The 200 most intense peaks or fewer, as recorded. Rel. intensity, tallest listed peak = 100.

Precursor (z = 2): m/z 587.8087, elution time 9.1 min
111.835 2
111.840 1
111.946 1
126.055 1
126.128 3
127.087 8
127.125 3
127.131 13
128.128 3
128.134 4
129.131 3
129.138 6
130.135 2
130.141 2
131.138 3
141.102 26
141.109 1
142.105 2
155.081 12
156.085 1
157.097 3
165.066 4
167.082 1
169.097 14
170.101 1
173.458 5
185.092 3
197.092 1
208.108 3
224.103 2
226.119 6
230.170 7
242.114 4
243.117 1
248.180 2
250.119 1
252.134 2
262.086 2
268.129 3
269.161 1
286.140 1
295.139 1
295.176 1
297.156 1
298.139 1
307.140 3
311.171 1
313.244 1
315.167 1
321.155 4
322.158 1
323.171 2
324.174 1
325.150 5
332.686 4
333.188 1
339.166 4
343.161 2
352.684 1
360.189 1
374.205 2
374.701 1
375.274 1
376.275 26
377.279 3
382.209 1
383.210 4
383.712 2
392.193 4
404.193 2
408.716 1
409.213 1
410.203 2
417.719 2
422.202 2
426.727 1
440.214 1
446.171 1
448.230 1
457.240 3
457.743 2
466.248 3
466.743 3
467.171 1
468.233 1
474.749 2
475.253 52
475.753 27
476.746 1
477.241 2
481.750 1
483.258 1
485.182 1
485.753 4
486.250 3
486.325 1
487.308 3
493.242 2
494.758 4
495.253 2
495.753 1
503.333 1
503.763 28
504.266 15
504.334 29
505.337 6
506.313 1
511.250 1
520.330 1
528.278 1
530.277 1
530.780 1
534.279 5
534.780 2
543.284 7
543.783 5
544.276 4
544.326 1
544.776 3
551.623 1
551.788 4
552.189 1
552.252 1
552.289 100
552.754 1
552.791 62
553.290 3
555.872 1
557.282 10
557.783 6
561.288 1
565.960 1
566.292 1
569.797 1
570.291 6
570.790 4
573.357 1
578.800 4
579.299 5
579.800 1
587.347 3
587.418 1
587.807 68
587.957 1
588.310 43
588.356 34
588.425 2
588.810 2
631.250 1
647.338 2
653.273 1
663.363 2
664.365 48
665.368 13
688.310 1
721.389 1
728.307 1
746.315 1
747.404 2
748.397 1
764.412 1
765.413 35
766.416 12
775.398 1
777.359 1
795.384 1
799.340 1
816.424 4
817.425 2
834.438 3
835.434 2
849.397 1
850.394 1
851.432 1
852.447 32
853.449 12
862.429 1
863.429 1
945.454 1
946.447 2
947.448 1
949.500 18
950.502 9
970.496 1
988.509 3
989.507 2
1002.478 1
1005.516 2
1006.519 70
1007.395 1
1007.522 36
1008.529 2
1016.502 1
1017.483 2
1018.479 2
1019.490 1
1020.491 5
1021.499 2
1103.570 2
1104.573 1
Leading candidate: APGPSTC[Carbamidomethyl]QK[TMT6plex]
Estimated confidence: confident
Other contenders: none close
Modifications: carbamidomethylation on C7 and a TMT 6/10/11-plex tag on K9
Monoisotopic mass: 1173.6015 Da
Precursor error: +1.1 ppm
Matched intensity: 82%
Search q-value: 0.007
From protein: A-kinase anchor protein 4 (AKAP4, Q5JQC9)
Protein positions: 606-614
Protein's organism: Homo sapiens
Stretches of unproven order: none
Annotation: y1 = 376.275 | y2 = 504.334 | y3 = 664.365 | y4 = 765.413 | y4(2+) = 383.210 | y5 = 852.447 | y5(2+) = 426.727 | y6 = 949.500 | y6(2+) = 475.253 | y7 = 1006.519 | y7(2+) = 503.763 | y8 = 1103.570 | y8(2+) = 552.289 | b2 = 169.097 | b3 = 226.119 | b4 = 323.171 | b5 = 410.203 | b6 = 511.250 | b8 = 799.340 | y2-H2O = 486.325 | y2-NH3 = 487.308 | y3-NH3 = 647.338 | y4-H2O = 747.404 | y4-H2O(2+) = 374.205 | y5-H2O = 834.438 | y5-H2O(2+) = 417.719 | y6-H2O(2+) = 466.248 | y6-NH3(2+) = 466.743 | y7-H2O = 988.509 | y7-H2O(2+) = 494.758 | y7-NH3(2+) = 495.253 | y8-H2O(2+) = 543.284 | b3-H2O = 208.108 | b5-H2O = 392.193 | b6-H2O = 493.242 | b7-H2O = 653.273 | a2 = 141.102 | a4 = 295.176 | a5 = 382.209 | a6 = 483.258 | precursor-H2O(2+) = 578.800 | precursor-NH3(2+) = 579.299 | precursor(2+) = 587.807 | internal PG-CO = 127.087 | internal PG = 155.081 | internal PS-CO = 157.097 | internal PS-H2O = 167.082 | internal PS = 185.092 | internal GPS-H2O = 224.103 | internal GPS = 242.114 | internal PGP = 252.134 | internal TC[Carbamidomethyl] = 262.086 | internal PST-H2O = 268.129 | internal PST = 286.140 | internal PGPS = 339.166 | internal GPST = 343.161 | internal PGPST = 440.214 | internal PSTC[Carbamidomethyl] = 446.171 | whole tag = 230.170 | tag reporter = 126.128 | tag reporter = 127.125 | tag reporter = 127.131 | tag reporter = 128.128 | tag reporter = 128.134 | tag reporter = 129.131 | tag reporter = 129.138 | tag reporter = 130.135 | tag reporter = 130.141 | tag reporter = 131.138 | a2 13C = 142.105 | internal PG 13C = 156.085 | b2 13C = 170.101 | internal GPS 13C = 243.117 | y1 13C = 377.279 | y4(2+) 13C = 383.712 | y6(2+) 13C = 475.753 | y7-NH3(2+) 13C = 495.753 | y7(2+) 13C = 504.266 | y2 13C = 505.337 | y8-H2O(2+) 13C = 543.783 | y8(2+) 13C = 552.791 | y8(2+) 13C2 = 553.290 | precursor-NH3(2+) 13C = 579.800 | precursor(2+) 13C = 588.310 | precursor(2+) 13C2 = 588.810 | y3 13C = 665.368 | y4 13C = 766.416 | y5-H2O 13C = 835.434 | y5 13C = 853.449 | y6 13C = 950.502 | y7-H2O 13C = 989.507 | y7 13C = 1007.522 | y7 13C2 = 1008.529 | y8 13C = 1104.573

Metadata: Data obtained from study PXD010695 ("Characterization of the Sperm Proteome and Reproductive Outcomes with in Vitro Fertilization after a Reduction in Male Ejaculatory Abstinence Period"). Sampled organism(s): Homo sapiens. Recorded for this sample: material: sperm from semen; clinical group: normal. enzyme=trypsin. The spectra come from Orbitrap Fusion, and fragmentation was by HCD.